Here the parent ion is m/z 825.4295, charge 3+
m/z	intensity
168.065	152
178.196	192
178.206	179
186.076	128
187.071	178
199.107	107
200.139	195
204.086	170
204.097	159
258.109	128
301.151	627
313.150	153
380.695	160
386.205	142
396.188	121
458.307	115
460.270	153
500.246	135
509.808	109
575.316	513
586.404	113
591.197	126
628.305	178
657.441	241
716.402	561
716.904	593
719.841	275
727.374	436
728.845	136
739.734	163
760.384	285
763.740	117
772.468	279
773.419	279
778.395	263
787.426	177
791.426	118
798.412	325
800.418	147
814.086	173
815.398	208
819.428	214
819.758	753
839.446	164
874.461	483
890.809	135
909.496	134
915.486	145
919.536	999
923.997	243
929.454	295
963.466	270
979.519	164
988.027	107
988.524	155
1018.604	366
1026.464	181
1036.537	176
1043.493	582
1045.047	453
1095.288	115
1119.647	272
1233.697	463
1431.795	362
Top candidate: DAAKNQVAMNPTNTVFDAKRLIG
Reliability: 99%
Calculated monoisotopic mass: 2473.2747 Da; Intensity explained: 70%; Neutral mass: 2473.267 Da; Residues whose order the peaks leave open: D1-A2, P11-T12, R20-G23
Annotated peaks: {"y4": 458.307, "y5 +K": 586.404, "y6 +A": 657.441, "y7 +D": 772.468, "y8 +F": 919.536, "y8(2+)": 460.270, "y9 +V": 1018.604, "y9(2+)": 509.808, "y10 +T": 1119.647, "y11 +N": 1233.697, "y13 +PT": 1431.795, "y13(2+)": 716.402, "y14(2+) +N": 773.419, "y16(2+) +AM": 874.461, "y17(2+) +V": 923.997, "y18(2+) +Q": 988.027, "y19(2+) +N": 1045.047, "y20(3+) +K": 739.734, "b2 +DA": 187.071, "b3 +A": 258.109, "b4 +K": 386.205, "b5 +N": 500.246, "b6 +Q": 628.305, "b7 +V": 727.374, "b8 +A": 798.412, "b9 +M": 929.454, "b10 +N": 1043.493, "b14(2+)": 728.845, "y17-NH3(2+)": 915.486, "y18-NH3(2+)": 979.519, "y19-NH3(2+)": 1036.537, "b10-NH3": 1026.464, "b14-H2O(2+)": 719.841, "precursor-H2O(3+)": 819.428, "precursor-NH3(3+)": 819.758, "internal PT": 199.107, "internal AK": 200.139, "internal NPT": 313.150, "y13(2+) isotope": 716.904, "y18(2+) isotope": 988.524}

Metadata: organism=Physcomitrium patens. Experimental condition: material: gametophore; extract: endogenous peptides. Protease digestion: not performed. The instrument was Q Exactive HF, and the fragmentation method was HCD.